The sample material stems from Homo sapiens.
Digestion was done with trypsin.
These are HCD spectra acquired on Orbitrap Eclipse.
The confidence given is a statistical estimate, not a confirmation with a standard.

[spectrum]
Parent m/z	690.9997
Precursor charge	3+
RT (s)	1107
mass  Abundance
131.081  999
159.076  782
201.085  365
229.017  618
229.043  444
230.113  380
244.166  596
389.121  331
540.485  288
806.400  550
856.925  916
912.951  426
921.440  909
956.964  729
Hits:
* SAAETSAQHAEKDNQMKPK (good)
Mods: none; Theoretical neutral mass: 2069.9800 Da; Backbone bonds with an ion: 5 of 18; Organism: Homo sapiens
Annotation:
ion	m/z
y2	244.17
y14^2	806.40
y15^2	856.93
y16^2	921.44
y17^2	956.96
b2	159.08
b3	230.11
a2	131.08
AE internal	201.09